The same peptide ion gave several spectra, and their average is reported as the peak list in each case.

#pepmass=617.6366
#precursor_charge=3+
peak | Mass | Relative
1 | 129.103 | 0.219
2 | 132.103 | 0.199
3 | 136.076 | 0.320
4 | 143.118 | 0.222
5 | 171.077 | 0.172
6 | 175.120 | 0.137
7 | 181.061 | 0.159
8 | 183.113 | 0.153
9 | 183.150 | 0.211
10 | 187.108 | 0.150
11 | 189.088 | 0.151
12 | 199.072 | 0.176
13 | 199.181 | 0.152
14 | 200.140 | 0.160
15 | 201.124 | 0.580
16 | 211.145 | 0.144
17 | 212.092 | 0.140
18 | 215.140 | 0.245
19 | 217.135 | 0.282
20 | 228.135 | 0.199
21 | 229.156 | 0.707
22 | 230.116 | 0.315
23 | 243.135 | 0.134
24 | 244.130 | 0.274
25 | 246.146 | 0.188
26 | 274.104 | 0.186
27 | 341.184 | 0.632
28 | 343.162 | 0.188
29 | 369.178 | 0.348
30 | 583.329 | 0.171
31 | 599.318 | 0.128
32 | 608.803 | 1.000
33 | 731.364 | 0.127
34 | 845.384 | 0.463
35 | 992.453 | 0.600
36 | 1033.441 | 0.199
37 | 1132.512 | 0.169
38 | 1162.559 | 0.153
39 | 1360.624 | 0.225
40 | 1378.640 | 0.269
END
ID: ESGLFDMRDVLDLNNL
ID confidence: very likely
Competing matches: none found
Mods: none
Molecular formula: C79H127N21O28S
Theoretical neutral mass: 1849.8880 Da
Bond coverage: 4 of 15
From protein: 4-hydroxy-tetrahydrodipicolinate reductase (dapB, P04036)
Protein positions: 258-273
Protein's organism: Escherichia coli
Assignments:
y1: 132.103
y2: 246.146
b3: 274.104
b12: 1378.640
y2-H2O: 228.135
y3-NH3: 343.162
b2-H2O: 199.072
b4-H2O: 369.178
b9-H2O: 1033.441
b10-H2O: 1132.512
b12-H2O: 1360.624
a2: 189.088

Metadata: In terms of species, the sample is from Escherichia coli. The fragments were produced by HCD.